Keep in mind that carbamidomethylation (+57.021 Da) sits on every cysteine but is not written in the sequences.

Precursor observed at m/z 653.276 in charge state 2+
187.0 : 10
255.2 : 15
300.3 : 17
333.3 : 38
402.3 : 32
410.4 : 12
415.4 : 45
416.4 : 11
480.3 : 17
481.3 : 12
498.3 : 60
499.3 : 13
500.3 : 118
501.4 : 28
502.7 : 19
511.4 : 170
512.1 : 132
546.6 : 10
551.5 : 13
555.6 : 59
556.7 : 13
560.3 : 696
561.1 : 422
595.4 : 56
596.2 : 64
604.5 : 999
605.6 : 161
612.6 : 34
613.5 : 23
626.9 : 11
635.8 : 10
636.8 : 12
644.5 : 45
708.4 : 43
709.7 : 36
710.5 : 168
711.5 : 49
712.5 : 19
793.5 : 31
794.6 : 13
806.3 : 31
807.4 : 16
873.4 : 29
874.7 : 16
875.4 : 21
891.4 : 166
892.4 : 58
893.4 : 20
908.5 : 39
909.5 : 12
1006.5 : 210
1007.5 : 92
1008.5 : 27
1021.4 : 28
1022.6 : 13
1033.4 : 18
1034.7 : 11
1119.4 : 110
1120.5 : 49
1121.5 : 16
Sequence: SVLDT(ph)PLS(ph)SAR 55%; or SVLDT(ph)PLSS(ph)AR 45%
The peaks do not settle the modification site.
Protein match: Alkaline/neutral invertase CINV1 (CINV1, Q9LQF2); Residues: 66-76; Organism: Arabidopsis thaliana; Measured neutral mass: 1304.537 Da
Assigned peaks, taking the likeliest candidate: 333.3: y3 | 500.3: y4 | 710.5: y6 | 891.4: y7 | 1006.5: y8 | 1119.4: y9 | 560.3: y9^2 | 415.4: b4 | 402.3: y4-H3PO4 | 612.6: y6-H3PO4 | 793.5: y7-H3PO4 | 873.4: y7-H2O | 908.5: y8-H3PO4 | 1021.4: y9-H3PO4 | 511.4: y9-H3PO4^2 | 498.3: b5-H3PO4 | 708.4: b7-H3PO4 | 875.4: b8-H3PO4 | 604.5: parent-H3PO4^2 | 644.5: parent-H2O^2 | 416.4: b4 M+1 | 499.3: b5-H3PO4 M+1 | 501.4: y4 M+1 | 711.5: y6 M+1 | 794.6: y7-H3PO4 M+1 | 892.4: y7 M+1 | 909.5: y8-H3PO4 M+1 | 1007.5: y8 M+1 | 1022.6: y9-H3PO4 M+1

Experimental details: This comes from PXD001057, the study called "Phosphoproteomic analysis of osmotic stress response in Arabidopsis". Sample organism: Arabidopsis thaliana. Conditions of this sample: strain: Columbia-0; genotype: wild type; time: 10 d growth, 5 min treatment; medium: modified Murashige and Skoog liquid medium with 1% sucrose; extract: soluble fraction, phosphopeptides enriched by TiO2; fraction: SCX fraction 3. Acquisition was done on LTQ Orbitrap. Low-resolution MS/MS; allow 0.5 m/z on fragment masses.